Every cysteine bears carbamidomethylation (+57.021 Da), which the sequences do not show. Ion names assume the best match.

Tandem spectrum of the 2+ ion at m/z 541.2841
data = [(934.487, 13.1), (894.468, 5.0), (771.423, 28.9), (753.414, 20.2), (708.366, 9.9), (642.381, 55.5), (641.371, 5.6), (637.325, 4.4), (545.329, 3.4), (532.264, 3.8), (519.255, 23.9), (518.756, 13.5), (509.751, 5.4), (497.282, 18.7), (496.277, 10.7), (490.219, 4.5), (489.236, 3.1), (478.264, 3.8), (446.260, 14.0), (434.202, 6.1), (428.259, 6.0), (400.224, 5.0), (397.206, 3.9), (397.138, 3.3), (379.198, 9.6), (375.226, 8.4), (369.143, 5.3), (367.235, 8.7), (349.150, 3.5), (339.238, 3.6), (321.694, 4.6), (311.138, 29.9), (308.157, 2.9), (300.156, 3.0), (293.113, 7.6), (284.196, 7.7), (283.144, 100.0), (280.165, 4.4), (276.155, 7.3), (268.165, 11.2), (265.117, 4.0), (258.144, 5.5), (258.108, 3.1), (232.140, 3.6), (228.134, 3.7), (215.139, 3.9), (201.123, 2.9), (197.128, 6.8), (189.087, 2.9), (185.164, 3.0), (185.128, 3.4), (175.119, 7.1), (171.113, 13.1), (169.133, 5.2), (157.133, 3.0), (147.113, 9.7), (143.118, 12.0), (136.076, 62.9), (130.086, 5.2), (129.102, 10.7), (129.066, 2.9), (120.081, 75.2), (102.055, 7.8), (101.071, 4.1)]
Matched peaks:
283.144 a2
120.081 imm. F
136.076 imm. Y
642.381 y6
311.138 b2
771.423 y7
753.414 y7-H2O
446.260 y4
171.113 VA internal
934.487 y8
143.118 VA-CO internal
268.165 PVA internal
129.102 y1-H2O
496.277 PVAVE internal
147.113 y1
367.235 PVAV internal
375.226 y3
102.055 imm. E
293.113 YE internal
276.155 y2
197.128 PV internal
258.144 y2-H2O
130.086 y1-NH3
169.133 PV-CO internal
321.694 y6 2+
265.117 YE-CO internal
397.206 EPVA internal
545.329 y5
489.236 YEPV internal
300.156 AVE internal
Peptide call: FYEPVAVEK
Probability correct: 99%
Modified residues: none
Elemental formula: C52H76N10O15
Error: +4.1 ppm
Organism: Marchantia polymorpha
Order not shown by the fragments: none

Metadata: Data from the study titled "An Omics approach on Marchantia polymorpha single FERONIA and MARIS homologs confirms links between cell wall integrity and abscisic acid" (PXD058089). This sample is of Marchantia polymorpha origin. Experimental condition: run type: fraction series; material: thallus with rhizoids; pooled conditions: Tak-1, Tak-2, Mpfer-1, Mpmri-1; extract: strong cation exchange fractionation; fraction: SCX fraction 6. Enzyme used for proteolysis: trypsin. Peptides were fragmented with HCD and the spectra were recorded on Q Exactive Plus.